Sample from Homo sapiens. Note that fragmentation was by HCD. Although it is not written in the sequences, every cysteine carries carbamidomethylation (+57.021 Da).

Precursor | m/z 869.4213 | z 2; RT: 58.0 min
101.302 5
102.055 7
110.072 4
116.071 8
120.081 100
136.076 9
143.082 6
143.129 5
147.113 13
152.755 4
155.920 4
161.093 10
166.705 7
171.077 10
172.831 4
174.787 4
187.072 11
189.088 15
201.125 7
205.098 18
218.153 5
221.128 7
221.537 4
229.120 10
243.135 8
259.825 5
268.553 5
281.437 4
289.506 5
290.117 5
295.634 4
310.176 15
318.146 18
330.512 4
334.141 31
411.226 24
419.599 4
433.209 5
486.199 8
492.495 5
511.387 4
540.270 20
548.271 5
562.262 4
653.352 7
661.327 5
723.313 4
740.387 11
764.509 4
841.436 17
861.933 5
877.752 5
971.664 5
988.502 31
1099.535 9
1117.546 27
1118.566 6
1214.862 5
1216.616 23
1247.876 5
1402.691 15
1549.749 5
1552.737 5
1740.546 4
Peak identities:
ion	m/z
imm(F)	120.081
y8	988.502
int. FGE	334.141
y9	1117.546
y3	411.226
y10	1216.616
y4	540.270
b3-H2O	318.146
int. FG	205.098
y7	841.436
y2	310.176
y12	1402.691
b2	189.088
y1	147.113
y6	740.387
int. GE	187.072
b2-H2O	171.077
int. EV	229.120
a2	161.093
y9-H2O	1099.535
imm(Y)	136.076
int. LE	243.135
int. SL	201.125
y5	653.352
imm(E)	102.055
int. FGEV	433.209
y13	1549.749
Suggested sequence: STFGEVEFTSLETYK (confidence 99%)
Molecular formula: C79H116N16O28
Explained intensity: 72%
From protein: D-beta-hydroxybutyrate dehydrogenase, mitochondrial (BDH1, Q02338)
Order not shown by the fragments: S1-T2, G4-E5